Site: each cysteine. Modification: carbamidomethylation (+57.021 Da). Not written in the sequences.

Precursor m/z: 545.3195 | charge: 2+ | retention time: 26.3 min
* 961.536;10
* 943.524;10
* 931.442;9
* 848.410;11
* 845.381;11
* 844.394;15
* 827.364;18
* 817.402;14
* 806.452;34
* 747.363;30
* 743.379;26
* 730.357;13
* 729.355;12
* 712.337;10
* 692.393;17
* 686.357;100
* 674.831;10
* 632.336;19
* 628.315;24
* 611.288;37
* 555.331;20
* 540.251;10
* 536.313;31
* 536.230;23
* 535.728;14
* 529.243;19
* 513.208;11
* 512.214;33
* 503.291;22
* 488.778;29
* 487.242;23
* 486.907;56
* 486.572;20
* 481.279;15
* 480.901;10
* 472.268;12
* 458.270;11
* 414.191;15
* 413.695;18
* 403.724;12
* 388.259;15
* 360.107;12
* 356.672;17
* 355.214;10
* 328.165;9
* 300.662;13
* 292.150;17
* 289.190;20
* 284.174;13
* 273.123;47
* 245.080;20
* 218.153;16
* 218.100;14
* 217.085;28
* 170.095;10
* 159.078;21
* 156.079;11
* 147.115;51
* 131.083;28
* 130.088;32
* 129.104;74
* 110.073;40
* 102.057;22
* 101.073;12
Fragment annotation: [(129.10, "y1-H2O"), (147.12, "y1"), (110.07, "immonium H"), (806.45, "b8"), (130.09, "y1-NH3"), (536.31, "parent-H2O++"), (488.78, "y9++"), (555.33, "y5"), (692.39, "y6"), (284.17, "y2"), (403.72, "y7++"), (472.27, "b9++"), (943.52, "b9"), (355.21, "y3")]
Sequence: LGINHSIAHK (moderate) or LGINHSLAHK (very low)
I/L variants: identical fragment masses.

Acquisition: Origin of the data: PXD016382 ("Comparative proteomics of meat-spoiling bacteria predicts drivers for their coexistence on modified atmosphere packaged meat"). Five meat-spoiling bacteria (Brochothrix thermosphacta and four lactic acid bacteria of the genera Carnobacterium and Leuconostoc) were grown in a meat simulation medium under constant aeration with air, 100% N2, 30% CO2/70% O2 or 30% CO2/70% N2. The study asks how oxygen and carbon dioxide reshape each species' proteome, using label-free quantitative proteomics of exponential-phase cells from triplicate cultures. Sample conditions: material: bacterial cells; medium: meat simulation medium; time: exponential growth phase. Peptides were generated by digestion with trypsin. Peptides were fragmented with HCD and the spectra were recorded on Q Exactive HF-X.